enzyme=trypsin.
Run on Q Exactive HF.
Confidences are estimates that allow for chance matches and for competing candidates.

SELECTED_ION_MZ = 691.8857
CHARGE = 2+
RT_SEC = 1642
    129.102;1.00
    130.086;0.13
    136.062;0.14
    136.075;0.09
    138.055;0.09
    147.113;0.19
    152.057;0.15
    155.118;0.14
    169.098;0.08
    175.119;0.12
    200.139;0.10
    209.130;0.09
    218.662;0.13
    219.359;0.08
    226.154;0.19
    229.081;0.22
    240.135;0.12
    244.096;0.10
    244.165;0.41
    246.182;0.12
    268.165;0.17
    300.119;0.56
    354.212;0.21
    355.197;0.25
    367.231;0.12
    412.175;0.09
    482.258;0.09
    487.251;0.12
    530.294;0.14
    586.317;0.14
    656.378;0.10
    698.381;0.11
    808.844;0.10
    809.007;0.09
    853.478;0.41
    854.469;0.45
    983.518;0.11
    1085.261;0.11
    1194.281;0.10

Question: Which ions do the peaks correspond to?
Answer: 147.113 is y1; 244.165 is y2; 487.251 is y4; 586.317 is y5; 853.478 is y8; 200.139 is b2; 530.294 is b6; 698.381 is b8; 129.102 is y1-H2O; 130.086 is y1-NH3; 226.154 is y2-H2O; 354.212 is y3-H2O; 355.197 is y3-NH3; 240.135 is internal-AAP; 268.165 is internal-PAV; 367.231 is internal-PAVV; 482.258 is internal-PAVVD

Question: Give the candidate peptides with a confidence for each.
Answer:
1) KASTAAPAVVDQPK - 99%

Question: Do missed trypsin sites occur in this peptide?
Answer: Missed after K1; count 1.

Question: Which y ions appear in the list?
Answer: y1, y2, y4, y5 and y8.

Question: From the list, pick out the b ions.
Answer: b2, b6 and b8.